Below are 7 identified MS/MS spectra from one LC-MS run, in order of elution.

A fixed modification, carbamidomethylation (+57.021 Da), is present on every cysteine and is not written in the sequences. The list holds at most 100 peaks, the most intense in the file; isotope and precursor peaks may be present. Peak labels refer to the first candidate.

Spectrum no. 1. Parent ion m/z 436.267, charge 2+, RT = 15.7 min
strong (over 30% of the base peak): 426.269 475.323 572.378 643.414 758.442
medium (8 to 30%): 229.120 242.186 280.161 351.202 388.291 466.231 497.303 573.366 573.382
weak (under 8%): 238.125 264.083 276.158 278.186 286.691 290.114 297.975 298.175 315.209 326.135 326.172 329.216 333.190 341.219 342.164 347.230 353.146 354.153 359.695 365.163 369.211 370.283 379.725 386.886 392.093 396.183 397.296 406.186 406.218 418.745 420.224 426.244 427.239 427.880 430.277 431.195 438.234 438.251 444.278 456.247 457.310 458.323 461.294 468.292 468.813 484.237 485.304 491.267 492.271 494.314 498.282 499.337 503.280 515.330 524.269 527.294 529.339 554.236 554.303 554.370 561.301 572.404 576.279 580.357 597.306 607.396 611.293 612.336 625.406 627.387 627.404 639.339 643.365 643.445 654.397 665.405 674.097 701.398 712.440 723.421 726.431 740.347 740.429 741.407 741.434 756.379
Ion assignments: y3 at 388.291; y4 at 475.323; y5 at 572.378; y5(2+) at 286.691; y6 at 643.414; y7 at 758.442; y7(2+) at 379.725; b2 at 229.120; b5 at 484.237; y3-18 at 370.283; y4-18 at 457.310; y5-18 at 554.370; y6-18 at 625.406; y7-18 at 740.429; y7-17 at 741.407; b5-18 at 466.231; a5 at 456.247; LK internal at 242.186; PSL internal at 298.175; SLK internal at 329.216; APSL internal at 369.211; PSLK internal at 426.269; y5 M+1 at 573.382
Best candidate: LDAPSLKK
Match probability: 0.99
Runners-up: none in contention
Cleavages seen: 5 of 7 | Protein: Choloylglycine hydrolase family protein (BruAb1_1463, Q57C43) | Location: 360-367 | Observed mass: 870.519 Da

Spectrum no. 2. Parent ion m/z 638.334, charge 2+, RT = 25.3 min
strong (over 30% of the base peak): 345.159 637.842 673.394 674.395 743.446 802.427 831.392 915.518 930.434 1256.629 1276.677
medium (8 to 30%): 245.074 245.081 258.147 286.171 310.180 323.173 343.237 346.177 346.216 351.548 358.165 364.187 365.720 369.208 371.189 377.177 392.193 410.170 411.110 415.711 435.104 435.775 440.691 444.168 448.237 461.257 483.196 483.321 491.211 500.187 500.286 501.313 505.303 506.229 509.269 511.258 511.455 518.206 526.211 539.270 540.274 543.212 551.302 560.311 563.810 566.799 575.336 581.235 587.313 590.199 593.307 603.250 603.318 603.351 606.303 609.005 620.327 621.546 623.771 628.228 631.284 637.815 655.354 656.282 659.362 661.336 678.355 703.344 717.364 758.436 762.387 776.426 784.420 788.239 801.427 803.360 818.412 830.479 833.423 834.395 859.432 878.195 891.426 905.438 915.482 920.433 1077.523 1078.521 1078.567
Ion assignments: y5 at 500.286; y6 at 587.313; y8 at 831.392; y10 at 1077.523; y10(2+) at 539.270; b3 at 346.216; b5 at 560.311; b8 at 833.423; y2-17 at 258.147; y10 M+1 at 1078.521
Best candidate: VVFVDESGPAQK
Match probability: 0.90
Runners-up: none in contention
Cleavages seen: 7 of 11 | Protein: Tol-Pal system protein TolB (tolB, Q57BI3) | Location: 176-187 | Observed mass: 1274.653 Da

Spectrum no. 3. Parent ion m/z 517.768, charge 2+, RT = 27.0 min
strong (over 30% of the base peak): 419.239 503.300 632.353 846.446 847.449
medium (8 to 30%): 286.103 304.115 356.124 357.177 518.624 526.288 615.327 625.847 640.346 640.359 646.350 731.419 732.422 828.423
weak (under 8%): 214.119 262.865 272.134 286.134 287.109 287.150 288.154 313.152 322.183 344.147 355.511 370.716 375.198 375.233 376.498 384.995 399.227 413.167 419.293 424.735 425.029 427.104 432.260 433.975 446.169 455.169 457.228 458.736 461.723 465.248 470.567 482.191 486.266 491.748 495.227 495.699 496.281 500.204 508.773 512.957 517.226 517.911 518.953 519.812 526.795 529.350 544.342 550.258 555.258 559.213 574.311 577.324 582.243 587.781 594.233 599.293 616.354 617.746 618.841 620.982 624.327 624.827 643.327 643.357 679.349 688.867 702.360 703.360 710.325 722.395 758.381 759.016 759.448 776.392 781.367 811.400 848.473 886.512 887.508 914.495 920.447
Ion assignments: y2 at 322.183; y3 at 419.239; y5 at 632.353; y6 at 731.419; y7 at 846.446; b3 at 304.115; y5-17 at 615.327; y7-18 at 828.423; y8-18(2+) at 465.248; b3-18 at 286.103; b5-17 at 500.204; VN internal at 214.119; b3-18 M+1 at 287.109; y7 M+1 at 847.449
Best candidate: STDVNVPFR
Match probability: 0.99
Runners-up: none in contention
Cleavages seen: 5 of 8 | Protein: Outer membrane protein beta-barrel domain-containing protein (BruAb1_1464, Q57C42) | Location: 60-68 | Observed mass: 1033.521 Da

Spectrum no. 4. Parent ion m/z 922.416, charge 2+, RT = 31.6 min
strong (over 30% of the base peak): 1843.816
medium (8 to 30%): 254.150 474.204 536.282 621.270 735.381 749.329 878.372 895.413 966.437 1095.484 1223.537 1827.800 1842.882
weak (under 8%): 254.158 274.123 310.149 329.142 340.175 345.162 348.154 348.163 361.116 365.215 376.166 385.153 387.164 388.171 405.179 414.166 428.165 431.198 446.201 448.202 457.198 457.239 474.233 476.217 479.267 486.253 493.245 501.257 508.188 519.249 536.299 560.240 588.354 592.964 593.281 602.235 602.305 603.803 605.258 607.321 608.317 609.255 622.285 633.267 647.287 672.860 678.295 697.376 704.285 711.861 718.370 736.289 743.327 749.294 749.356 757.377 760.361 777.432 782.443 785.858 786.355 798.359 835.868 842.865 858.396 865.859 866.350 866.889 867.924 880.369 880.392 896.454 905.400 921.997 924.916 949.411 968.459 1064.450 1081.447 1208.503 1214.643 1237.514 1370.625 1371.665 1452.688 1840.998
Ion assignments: y3 at 365.215; y4 at 479.267; y5 at 536.282; y6 at 607.321; y7 at 735.381; y8 at 895.413; y8(2+) at 448.202; y9 at 966.437; y10 at 1095.484; y11 at 1223.537; y12 at 1370.625; y14(2+) at 785.858; y15(2+) at 865.859; b2 at 274.123; b3 at 345.162; b4 at 474.204; b5 at 621.270; b6 at 749.329; b7 at 878.372; b8 at 949.411; b10 at 1237.514; y5-17 at 519.249; a5 at 593.281; precursor at 1843.816; AEF internal at 348.154; CAE internal at 361.116; EFQ internal at 405.179; AEFQ internal at 476.217; CAEF internal at 508.188; y14(2+) M+1 at 786.355
Best candidate: LCAEFQEACQAGNFAK
Match probability: 0.99
Runners-up: none in contention
Cleavages seen: 13 of 15 | Protein: 4-hydroxy-tetrahydrodipicolinate synthase (dapA, Q57E96) | Location: 214-229 | Observed mass: 1842.817 Da

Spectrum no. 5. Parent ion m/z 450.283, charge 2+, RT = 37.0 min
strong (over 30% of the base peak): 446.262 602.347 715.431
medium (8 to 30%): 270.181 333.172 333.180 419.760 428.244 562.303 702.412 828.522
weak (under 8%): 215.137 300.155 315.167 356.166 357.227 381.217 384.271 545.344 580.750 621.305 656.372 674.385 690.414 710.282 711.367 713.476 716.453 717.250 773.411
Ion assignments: y3 at 333.180; y4 at 446.262; y6 at 602.347; y7 at 715.431; y8 at 828.522; y3-18 at 315.167; y4-18 at 428.244; LGV internal at 270.181; LEG internal at 300.155
Best candidate: ALLGVLEGK
Match probability: 0.99
Runners-up: none in contention
Cleavages seen: 5 of 8 | Protein: Anthranilate phosphoribosyltransferase (trpD, Q57CZ9) | Location: 274-282 | Observed mass: 898.551 Da

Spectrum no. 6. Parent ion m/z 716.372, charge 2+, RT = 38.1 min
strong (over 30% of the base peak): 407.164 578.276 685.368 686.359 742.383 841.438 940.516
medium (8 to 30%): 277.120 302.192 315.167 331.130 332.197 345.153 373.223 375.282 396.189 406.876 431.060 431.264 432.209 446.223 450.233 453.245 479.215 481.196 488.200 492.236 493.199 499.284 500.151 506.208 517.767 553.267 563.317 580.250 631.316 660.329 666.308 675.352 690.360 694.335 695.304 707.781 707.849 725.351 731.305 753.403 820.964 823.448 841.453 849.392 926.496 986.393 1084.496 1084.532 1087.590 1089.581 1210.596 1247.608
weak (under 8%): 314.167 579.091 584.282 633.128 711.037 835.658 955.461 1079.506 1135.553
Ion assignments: y6 at 685.368; y7 at 742.383; y8 at 841.453; y9 at 940.516; y10 at 1087.590; y11 at 1247.608; b3 at 345.153; b4 at 492.236; b6 at 690.360; y7-17 at 725.351; y8-18 at 823.448; precursor-17(2+) at 707.849
Best candidate: LACFVVGPNDIAR
Match probability: 0.99
Runners-up: none in contention
Cleavages seen: 6 of 12 | Protein: Citrate lyase beta chain (BruAb2_0351, Q579A2) | Location: 150-162 | Observed mass: 1430.729 Da

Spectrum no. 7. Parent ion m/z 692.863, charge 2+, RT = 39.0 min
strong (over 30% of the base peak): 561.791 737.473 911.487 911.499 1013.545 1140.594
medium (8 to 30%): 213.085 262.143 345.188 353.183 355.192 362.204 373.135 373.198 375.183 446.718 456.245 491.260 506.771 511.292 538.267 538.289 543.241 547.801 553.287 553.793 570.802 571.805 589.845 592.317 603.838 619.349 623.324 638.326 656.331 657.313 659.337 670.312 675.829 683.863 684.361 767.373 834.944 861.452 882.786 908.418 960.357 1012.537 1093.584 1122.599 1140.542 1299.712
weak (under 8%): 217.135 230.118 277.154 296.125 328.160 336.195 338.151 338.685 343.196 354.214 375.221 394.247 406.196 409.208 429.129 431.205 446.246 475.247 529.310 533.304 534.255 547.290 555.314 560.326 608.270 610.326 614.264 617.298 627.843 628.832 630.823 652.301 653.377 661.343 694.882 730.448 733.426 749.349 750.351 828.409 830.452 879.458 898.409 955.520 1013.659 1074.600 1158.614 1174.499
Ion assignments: y2 at 262.143; y3 at 375.221; y7 at 911.487; y7(2+) at 456.245; y8 at 1012.537; y8(2+) at 506.771; y9 at 1140.594; y9(2+) at 570.802; b3 at 373.198; y9-18 at 1122.599; y9-18(2+) at 561.791; b5-18 at 553.287; a2 at 217.135; precursor-18(2+) at 683.863; IQT internal at 343.196; precursor-18(2+) M+1 at 684.361
Best candidate: MIQTPYYLIDK
Match probability: 0.99
Runners-up: none in contention
Cleavages seen: 5 of 10 | Protein: Carboxynorspermidine/carboxyspermidine decarboxylase (nspC, Q57F25) | Location: 1-11 | Observed mass: 1383.711 Da

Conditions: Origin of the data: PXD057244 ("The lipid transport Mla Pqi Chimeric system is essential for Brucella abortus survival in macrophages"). Source organism: Brucella abortus. The study characterises Mpc, a lipid transport complex with homology to the Mla and Pqi systems, in Brucella abortus, looking at its roles in envelope stress tolerance, macrophage survival and outer membrane vesicle lipid composition. This proteomics dataset is a Strep-tag pull-down of MpcA from a strain carrying chromosomal MpcA-StrepTag, used to identify its interaction partners. Sample conditions: material: cell lysate; extract: Strep-tag affinity pull-down of MpcA (MagStrep XT beads). The protease here was trypsin. The experiment used timsTOF Pro as its mass spectrometer.